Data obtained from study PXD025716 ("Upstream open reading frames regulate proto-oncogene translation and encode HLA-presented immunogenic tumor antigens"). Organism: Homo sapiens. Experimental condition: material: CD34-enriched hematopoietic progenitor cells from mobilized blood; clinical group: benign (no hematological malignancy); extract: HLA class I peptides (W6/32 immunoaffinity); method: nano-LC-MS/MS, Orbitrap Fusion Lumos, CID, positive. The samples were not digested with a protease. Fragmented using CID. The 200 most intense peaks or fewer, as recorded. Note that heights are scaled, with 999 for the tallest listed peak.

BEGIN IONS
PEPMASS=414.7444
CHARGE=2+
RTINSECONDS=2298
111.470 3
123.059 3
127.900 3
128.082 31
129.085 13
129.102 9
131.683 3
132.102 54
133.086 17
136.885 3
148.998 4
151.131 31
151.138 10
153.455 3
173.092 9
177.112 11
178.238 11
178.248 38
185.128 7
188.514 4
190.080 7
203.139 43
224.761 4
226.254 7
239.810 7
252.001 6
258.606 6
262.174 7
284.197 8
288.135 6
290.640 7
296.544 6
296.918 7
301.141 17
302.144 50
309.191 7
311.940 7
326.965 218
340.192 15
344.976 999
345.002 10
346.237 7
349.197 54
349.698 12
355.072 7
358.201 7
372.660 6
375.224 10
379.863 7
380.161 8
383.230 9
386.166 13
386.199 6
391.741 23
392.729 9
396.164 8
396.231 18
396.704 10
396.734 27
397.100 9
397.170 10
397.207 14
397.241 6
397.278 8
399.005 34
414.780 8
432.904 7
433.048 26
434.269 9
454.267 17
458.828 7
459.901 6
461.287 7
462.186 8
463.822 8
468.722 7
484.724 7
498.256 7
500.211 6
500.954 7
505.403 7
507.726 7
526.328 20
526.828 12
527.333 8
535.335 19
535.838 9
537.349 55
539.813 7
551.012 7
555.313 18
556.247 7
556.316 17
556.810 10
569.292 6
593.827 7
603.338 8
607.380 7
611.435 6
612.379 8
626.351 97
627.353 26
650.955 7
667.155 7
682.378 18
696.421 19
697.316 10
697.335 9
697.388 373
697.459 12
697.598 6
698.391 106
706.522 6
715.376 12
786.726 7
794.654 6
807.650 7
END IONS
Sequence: KPDLTAAL [almost certain]
PTMs: none | Theoretical neutral mass: 827.4753 Da | Error: -1.2 ppm | Share of listed intensity explained: 28% | Backbone bonds with an ion: 5 of 7 | Observed mass: 827.474 Da
Ions assigned:
| m/z | ion |
|---|---|
| 132.102 | y1 |
| 185.128 | y2-H2O |
| 203.139 | y2 |
| 340.192 | b7-H2O 2+ |
| 349.197 | b7 2+ |
| 349.698 | b7 2+ iso1 |
| 375.224 | y4 |
| 454.267 | b4 |
| 498.256 | int PDLTA |
| 555.313 | b5 |
| 569.292 | int PDLTAA |
| 603.338 | y6 |
| 626.351 | b6 |
| 627.353 | b6 iso1 |
| 682.378 | y7-H2O |
| 697.388 | b7 |
| 698.391 | b7 iso1 |